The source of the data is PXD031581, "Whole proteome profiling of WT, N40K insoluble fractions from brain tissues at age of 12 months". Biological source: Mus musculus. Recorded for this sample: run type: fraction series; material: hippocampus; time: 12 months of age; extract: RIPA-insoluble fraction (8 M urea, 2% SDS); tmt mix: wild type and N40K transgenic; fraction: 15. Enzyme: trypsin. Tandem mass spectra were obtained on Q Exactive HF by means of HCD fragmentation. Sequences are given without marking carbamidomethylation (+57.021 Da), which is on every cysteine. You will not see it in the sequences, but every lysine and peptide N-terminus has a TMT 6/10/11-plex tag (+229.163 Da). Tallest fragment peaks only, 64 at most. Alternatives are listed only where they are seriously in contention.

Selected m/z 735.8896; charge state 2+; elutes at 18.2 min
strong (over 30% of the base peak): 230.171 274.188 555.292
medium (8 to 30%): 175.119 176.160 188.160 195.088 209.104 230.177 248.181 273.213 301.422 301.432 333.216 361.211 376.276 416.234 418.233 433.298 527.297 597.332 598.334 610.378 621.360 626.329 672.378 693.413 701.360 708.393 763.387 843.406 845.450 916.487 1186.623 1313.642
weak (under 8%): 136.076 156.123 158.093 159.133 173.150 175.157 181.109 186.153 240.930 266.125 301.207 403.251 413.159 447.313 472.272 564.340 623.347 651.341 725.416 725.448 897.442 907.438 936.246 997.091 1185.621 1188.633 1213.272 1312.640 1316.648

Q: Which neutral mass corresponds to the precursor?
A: From (m/z − 1.00728) × 2 we get 1469.765 Da.

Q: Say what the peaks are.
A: 376.276 [y1] | 433.298 [y2] | 564.340 [y3] | 621.360 [y4] | 708.393 [y5] | 845.450 [y6] | 916.487 [y7] | 361.211 [b1] | 418.233 [b2] | 555.292 [b3] | 626.329 [b4] | 763.387 [b5] | 907.438 [b7] | 333.216 [a1] | 527.297 [a3] | 598.334 [a4] | 266.125 [internal GHA] | 413.159 [internal HSGM] | 230.171 [whole tag]

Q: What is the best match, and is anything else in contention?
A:
* MGHAHSGMGK - high, 99%

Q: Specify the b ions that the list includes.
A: b1, b2, b3, b4, b5 and b7.